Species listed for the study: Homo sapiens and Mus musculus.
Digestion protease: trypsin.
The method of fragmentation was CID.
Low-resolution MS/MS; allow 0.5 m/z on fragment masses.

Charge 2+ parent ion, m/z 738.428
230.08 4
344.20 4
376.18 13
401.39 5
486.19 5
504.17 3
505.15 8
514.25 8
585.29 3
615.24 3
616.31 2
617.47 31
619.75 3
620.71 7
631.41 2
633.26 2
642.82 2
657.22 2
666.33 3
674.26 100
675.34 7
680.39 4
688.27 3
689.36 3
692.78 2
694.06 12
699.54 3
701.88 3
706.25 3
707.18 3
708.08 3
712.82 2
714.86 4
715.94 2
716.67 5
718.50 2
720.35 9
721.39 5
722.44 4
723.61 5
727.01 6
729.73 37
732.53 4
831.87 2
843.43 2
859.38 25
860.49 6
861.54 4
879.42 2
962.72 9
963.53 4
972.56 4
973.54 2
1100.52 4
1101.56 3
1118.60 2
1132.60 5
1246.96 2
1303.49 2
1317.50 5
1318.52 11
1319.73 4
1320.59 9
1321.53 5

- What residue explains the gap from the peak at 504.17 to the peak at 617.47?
  The distance between the peaks is 113.30, which fits the residue mass of leucine or isoleucine (L/I), 113.08.

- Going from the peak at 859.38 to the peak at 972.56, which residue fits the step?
  The interval measures 113.18 and matches leucine or isoleucine (L/I), residue mass 113.08.

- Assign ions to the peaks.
  376.18 y(1)+ +K[+229.1629] | 504.17 y(2)+ +Q | 617.47 y(3)+ +L | 732.53 y(4)+ +D | 962.72 y(6)+ +TE | 1132.60 y(8)+ +GL | 344.20 b(1)+ +[+229.1629]-N | 401.39 b(2)+ +G | 514.25 b(3)+ +L | 615.24 b(4)+ +T | 859.38 b(6)+ +ED | 972.56 b(7)+ +L | 1100.52 b(8)+ +Q | 843.43 y(5)-H2O+ | 729.73 p-H2O++ | 860.49 b(6)+ iso1 | 963.53 y(6)+ iso1 | 973.54 b(7)+ iso1 | 1101.56 b(8)+ iso1

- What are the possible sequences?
  [+229.1629]-NGLTEDLQK[+229.1629]
Posterior probability: 99%

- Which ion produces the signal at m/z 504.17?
  The peak at m/z 504.17 comes from y(2)+, that is, the last 2 residues (QK), charge 1+.

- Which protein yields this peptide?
  Uncharacterized protein CXorf38 homolog (Q8C5K5, Mus musculus), residues 287 to 295.